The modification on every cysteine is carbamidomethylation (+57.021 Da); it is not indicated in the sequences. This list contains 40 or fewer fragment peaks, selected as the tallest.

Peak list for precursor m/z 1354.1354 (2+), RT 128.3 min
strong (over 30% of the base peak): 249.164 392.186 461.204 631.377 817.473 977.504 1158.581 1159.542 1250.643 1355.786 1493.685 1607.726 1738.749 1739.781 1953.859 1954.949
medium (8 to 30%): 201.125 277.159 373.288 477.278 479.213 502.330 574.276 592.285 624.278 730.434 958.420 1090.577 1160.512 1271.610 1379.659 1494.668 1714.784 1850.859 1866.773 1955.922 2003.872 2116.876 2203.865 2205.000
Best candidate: ELADYLCEDAQQLSLEDTFSTMK [60%]; RDGTGHYLCNACGLYHKMNGINR [10%]; something else [30%]
Measured neutral mass: 2706.256 Da
Peak labels for the leading candidate: 1271.61 is y11, 958.42 is y8

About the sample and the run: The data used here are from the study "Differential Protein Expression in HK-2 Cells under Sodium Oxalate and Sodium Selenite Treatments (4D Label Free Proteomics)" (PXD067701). The material is from Homo sapiens. Sample conditions: strain: HK-2; material: cells; treatment: sodium oxalate. The enzyme used for digestion was trypsin. Note that the data were acquired on Q Exactive with HCD fragmentation.